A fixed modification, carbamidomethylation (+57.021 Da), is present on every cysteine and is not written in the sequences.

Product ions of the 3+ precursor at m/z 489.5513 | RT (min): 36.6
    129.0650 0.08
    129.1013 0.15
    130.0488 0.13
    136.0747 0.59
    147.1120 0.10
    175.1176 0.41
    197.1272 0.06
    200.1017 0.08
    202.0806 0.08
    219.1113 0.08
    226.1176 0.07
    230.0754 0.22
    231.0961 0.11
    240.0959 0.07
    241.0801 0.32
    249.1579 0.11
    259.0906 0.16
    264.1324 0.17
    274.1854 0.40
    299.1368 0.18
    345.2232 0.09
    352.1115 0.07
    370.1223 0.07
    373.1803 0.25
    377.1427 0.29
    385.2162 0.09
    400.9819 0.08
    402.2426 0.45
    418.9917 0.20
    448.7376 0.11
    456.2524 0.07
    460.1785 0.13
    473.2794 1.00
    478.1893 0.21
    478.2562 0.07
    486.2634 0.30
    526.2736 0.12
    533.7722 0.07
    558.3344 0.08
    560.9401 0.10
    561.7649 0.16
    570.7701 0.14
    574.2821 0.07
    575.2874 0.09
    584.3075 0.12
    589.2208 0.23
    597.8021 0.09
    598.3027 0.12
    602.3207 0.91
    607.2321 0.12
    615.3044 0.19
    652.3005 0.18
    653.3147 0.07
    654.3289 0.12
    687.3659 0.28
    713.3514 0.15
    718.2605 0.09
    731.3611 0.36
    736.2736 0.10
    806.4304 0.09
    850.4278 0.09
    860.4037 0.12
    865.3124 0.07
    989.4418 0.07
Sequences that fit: {"NDFTEEEEAQVR": "firm, 99%"}
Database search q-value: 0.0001; Protein: S-phase kinase-associated protein 1 (SKP1, P63208); Observed mass: 1465.632 Da
Matched peaks: y1 175.1176; internal-AQ 200.1017; a2 202.0806; b2 230.0754; internal-TE 231.0961; internal-EE-H2O 241.0801; internal-EE 259.0906; y2 274.1854; b3 377.1427; y3-NH3 385.2162; y3 402.2426; y4-NH3 456.2524; b4-H2O 460.1785; y4 473.2794; b4 478.1893; y5-H2O 584.3075; b5-H2O 589.2208; y5 602.3207; b5 607.2321; y6-H2O 713.3514; b6-H2O 718.2605; y6 731.3611; b6 736.2736; y7 860.4037; b7 865.3124; y8 989.4418

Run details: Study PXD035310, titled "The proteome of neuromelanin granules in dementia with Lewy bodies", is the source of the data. The sample originates from Homo sapiens. Protease for the digest: trypsin. Mass spectrometer Orbitrap Fusion Lumos, fragmentation HCD.